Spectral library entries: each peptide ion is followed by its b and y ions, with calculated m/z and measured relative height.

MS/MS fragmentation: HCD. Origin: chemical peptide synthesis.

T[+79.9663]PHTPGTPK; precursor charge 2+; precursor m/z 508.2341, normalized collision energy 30
(147.113; 11) (y1); (244.166; 77) (y2)
(279.074; 4) (b2); (345.213; 3) (y3)
(369.201; 82) (y7 2+); (402.235; 3) (y4)
(416.133; 5) (b3); (417.727; 90) (y8 2+)
(499.287; 39) (y5); (517.181; 4) (b4)
(600.335; 100) (y6); (737.394; 23) (y7)
(772.303; 3) (b7); (834.447; 16) (y8)

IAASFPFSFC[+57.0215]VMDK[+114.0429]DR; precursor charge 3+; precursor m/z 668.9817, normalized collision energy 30
(175.119; 7) (y1); (185.128; 39) (b2)
(256.166; 8) (b3); (290.146; 4) (y2)
(343.198; 5) (b4); (490.266; 5) (b5)
(519.229; 4) (y7 2+); (532.284; 13) (y3)
(592.763; 3) (y8 2+); (636.279; 3) (y9 2+)
(647.311; 23) (y4); (709.813; 2) (y10 2+)
(758.340; 100) (y11 2+); (778.351; 39) (y5)
(831.874; 26) (y12 2+); (877.420; 24) (y6)
(910.908; 3) (y14 2+); (1037.450; 27) (y7)
(1184.519; 10) (y8); (1271.551; 20) (y9)
(1418.619; 4) (y10); (1515.672; 13) (y11)

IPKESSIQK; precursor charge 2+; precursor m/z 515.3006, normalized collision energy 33
(147.113; 12) (y1); (211.144; 4) (b2)
(275.171; 5) (y2); (388.255; 1) (y3)
(410.232; 13) (y7 2+); (458.759; 100) (y8 2+)
(468.282; 1) (b4); (475.287; 2) (y4)
(562.320; 9) (y5); (642.346; 8) (b6)
(691.362; 31) (y6); (755.430; 4) (b7)
(819.457; 27) (y7); (883.488; 3) (b8)
(916.510; 20) (y8)

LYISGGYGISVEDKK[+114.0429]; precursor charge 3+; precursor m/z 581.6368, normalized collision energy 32
(261.156; 16) (y1); (277.155; 53) (b2)
(366.698; 3) (y5 2+); (389.251; 26) (y2)
(390.239; 5) (b3); (410.214; 2) (y6 2+)
(466.756; 2) (y7 2+); (477.271; 2) (b4)
(504.278; 32) (y3); (576.798; 2) (y9 2+)
(591.314; 6) (b6); (633.320; 60) (y4)
(677.336; 7) (y12 2+); (732.389; 31) (y5)
(733.878; 4) (y13 2+); (754.377; 3) (b7)
(811.398; 13) (b8); (819.421; 100) (y6)
(932.505; 11) (y7); (989.526; 28) (y8)
(1152.589; 4) (y9); (1209.611; 3) (y10)
(1239.626; 2) (b12); (1266.632; 5) (y11)
(1353.664; 5) (y12); (1354.652; 5) (b13)

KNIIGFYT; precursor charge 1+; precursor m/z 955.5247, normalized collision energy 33
(120.066; 2) (y1); (243.145; 38) (b2)
(283.129; 18) (y2); (356.229; 100) (b3)
(469.313; 66) (b4); (487.219; 1) (y4)
(526.335; 22) (b5); (600.303; 5) (y5)
(673.403; 47) (b6); (713.387; 3) (y6)
(827.430; 1) (y7); (836.466; 26) (b7)

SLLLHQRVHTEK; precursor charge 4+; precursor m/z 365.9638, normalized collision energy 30
(147.113; 27) (y1); (201.123; 17) (b2)
(276.155; 8) (y2); (345.521; 46) (y8 3+)
(377.203; 15) (y3); (383.216; 19) (y9 3+)
(385.219; 4) (y6 2+); (420.911; 18) (y10 3+)
(449.249; 27) (y7 2+); (514.262; 5) (y4)
(517.778; 100) (y8 2+); (574.320; 47) (y9 2+)
(613.330; 2) (y5); (630.862; 12) (y10 2+)
(897.490; 16) (y7)